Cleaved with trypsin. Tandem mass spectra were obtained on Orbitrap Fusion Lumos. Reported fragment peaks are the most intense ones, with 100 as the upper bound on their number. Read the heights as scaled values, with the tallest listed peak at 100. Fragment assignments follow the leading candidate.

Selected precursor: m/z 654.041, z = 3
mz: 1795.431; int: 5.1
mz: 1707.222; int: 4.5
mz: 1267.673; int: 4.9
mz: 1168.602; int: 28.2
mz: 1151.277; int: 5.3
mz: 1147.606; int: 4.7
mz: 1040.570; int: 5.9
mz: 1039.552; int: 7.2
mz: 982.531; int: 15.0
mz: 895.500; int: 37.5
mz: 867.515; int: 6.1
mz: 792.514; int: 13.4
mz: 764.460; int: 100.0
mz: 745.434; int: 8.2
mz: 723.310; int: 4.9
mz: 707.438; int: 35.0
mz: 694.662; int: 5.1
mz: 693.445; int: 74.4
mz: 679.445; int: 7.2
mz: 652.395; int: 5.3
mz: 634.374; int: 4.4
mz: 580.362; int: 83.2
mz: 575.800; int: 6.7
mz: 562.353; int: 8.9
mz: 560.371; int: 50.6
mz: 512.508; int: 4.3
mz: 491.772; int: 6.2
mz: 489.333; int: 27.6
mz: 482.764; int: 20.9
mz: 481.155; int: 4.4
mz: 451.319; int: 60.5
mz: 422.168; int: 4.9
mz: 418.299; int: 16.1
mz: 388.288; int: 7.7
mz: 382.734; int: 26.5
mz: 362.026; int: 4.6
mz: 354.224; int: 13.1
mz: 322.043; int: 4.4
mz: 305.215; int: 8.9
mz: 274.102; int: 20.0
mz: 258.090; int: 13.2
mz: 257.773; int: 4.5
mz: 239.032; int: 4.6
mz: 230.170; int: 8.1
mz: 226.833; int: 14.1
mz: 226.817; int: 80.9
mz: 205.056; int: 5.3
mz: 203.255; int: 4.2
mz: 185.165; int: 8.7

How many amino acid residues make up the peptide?
Residue count: 13.

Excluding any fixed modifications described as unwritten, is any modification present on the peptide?
Yes, report a TMTpro tag on the N-terminus and a TMTpro tag on K13.

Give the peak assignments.
451.319 y1+ +K[TMTpro]; 580.362 y2+ +E; 693.445 y3+ +I; 792.514 y4+ +V; 418.299 b1+ +[TMTpro]-L; 489.333 b2+ +A; 560.371 b3+ +A; 707.438 b4+ +F; 764.460 b5+ +G; 895.500 b6+ +M; 982.531 b7+ +S; 1039.552 b8+ +G; 1168.602 b9+ +E; 1267.673 b10+ +V; 562.353 y2-H2O+; 679.445 a4+; 274.102 SGE internal; 305.215 whole tag

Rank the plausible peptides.
[TMTpro]-LAAFGMSGEVIEK[TMTpro]
Confidence in the match: 99%